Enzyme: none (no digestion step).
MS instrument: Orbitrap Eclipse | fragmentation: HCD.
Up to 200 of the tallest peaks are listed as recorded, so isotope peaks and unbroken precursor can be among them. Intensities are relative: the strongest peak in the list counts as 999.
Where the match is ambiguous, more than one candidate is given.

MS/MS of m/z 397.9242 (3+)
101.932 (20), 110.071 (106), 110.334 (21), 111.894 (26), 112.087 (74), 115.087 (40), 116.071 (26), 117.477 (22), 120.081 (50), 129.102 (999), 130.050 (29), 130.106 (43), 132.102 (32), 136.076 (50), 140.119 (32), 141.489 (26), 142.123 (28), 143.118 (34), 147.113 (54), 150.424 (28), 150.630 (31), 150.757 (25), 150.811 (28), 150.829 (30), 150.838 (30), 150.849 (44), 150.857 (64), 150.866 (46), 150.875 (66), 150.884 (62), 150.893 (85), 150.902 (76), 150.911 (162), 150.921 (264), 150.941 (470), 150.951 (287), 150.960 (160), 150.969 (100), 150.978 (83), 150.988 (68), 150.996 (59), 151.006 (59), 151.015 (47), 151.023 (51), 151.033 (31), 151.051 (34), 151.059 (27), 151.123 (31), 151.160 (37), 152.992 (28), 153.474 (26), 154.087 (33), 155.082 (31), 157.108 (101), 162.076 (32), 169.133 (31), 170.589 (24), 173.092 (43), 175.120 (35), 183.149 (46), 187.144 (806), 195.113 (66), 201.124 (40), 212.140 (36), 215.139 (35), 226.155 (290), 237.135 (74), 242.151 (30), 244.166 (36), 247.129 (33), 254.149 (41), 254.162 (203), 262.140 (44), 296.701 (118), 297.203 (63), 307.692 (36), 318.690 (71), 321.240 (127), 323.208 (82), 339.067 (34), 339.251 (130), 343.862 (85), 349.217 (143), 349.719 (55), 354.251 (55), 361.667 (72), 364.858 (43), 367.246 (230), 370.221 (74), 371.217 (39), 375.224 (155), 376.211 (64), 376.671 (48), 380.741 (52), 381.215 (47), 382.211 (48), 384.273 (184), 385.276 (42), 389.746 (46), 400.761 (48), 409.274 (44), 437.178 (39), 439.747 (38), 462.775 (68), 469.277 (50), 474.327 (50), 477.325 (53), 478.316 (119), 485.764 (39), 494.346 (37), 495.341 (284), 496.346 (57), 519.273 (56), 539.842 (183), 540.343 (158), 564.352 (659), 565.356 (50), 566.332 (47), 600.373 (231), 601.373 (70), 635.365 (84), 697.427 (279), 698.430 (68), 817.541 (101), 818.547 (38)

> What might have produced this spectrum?
RPIKPPKKDL (almost certain)

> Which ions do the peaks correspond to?
132.10 = y1 +L, 247.13 = y2 +D, 375.22 = y3 +K, 600.37 = y5 +PK, 697.43 = y6 +P, 349.22 = y6 2+, 254.16 = b2 +RP, 367.25 = b3 +I, 495.34 = b4 +K, 296.70 = b5 2+ +P, 817.54 = b7 +PK, 409.27 = b7 2+, 237.14 = b2-NH3, 175.12 = b3-H2O 2+, 477.33 = b4-H2O, 478.32 = b4-NH3, 400.76 = b7-NH3 2+, 339.25 = a3, 323.21 = KPP internal, 354.25 = PKK internal, 469.28 = PKKD internal, 566.33 = PPKKD internal, 112.09 = Imm-R-NH3, 297.20 = b5 2+ isotope, 349.72 = y6 2+ isotope, 496.35 = b4 isotope, 601.37 = y5 isotope, 698.43 = y6 isotope, 818.55 = b7 isotope